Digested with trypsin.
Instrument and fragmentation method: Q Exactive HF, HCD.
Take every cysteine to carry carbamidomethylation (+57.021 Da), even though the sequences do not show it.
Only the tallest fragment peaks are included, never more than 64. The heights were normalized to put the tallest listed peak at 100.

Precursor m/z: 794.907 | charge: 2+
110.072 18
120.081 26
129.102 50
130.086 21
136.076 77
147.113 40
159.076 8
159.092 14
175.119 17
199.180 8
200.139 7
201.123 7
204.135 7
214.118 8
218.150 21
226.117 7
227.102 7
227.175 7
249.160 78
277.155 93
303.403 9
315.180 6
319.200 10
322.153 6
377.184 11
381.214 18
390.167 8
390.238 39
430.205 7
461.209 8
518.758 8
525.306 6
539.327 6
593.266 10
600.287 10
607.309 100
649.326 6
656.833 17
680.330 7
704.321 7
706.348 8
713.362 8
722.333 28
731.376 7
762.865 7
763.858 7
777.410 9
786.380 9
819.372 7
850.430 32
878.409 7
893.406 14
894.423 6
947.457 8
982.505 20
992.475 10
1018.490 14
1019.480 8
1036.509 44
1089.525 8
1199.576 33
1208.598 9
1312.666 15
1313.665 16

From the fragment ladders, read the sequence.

The neutral mass is 1587.799 Da for the 2+ precursor at m/z 794.907.

y ladder as read from the C-terminus, with water plus a proton (19.018) as the base:
y1 147.113: +128.095 = K
y2 218.150: +71.037 = A
y3 381.214: +163.064 = Y
y5 607.309: +226.095 = a mass that would fit E + P
y6 722.333: +115.024 = D
y7 850.430: +128.097 = K
y8 1036.509: +186.079 = W
y9 1199.576: +163.067 = Y
y10 1312.666: +113.090 = L/I
Remaining mass between the last y ion and MH+: 276.14 = a mass that would fit L/I + Y

b ladder (N-terminus first), start = proton (1.007):
b2 277.155: +276.148 = a mass that would fit L/I + Y
b3 390.238: +113.083 = L/I
b? 982.505: +592.267 = a gap (residues unknown)
b? 1208.598: +226.093 = a mass that would fit E + P
From the end of the b ladder to the whole peptide (MH+, less water): 362.20 = a gap (residues unknown)

Partial sequence: <276.148>LYWKD<226.093>YAK. Mass does not tell L from I, so L stands for either.

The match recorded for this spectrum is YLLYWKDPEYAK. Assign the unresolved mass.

The gap of 276.148 is YL, calculated 276.147.
The gap of 226.093 is PE, calculated 226.095.
Total: 1587.797 Da calculated, 1587.799 Da from the precursor.

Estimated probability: 99%
Matched peaks:
  129.102 y1-H2O
  130.086 y1-NH3
  136.076 imm. Y
  147.113 y1
  159.092 imm. W
  199.180 internal LL-CO
  200.139 y2-H2O
  201.123 y2-NH3
  218.150 y2
  227.102 internal PE
  227.175 internal LL
  249.160 a2
  277.155 b2
  315.180 internal WK
  381.214 y3
  390.167 internal PEY
  390.238 b3
  430.205 internal WKD
  518.758 y8²⁺
  600.287 y9²⁺
  607.309 y5
  656.833 y10²⁺
  704.321 y6-H2O
  713.362 y11²⁺
  722.333 y6
  786.380 parent-NH3²⁺
  850.430 y7
  982.505 b7
  1018.490 y8-H2O
  1019.480 y8-NH3
  1036.509 y8
  1199.576 y9
  1208.598 b9
  1312.666 y10
  1313.665 y10+i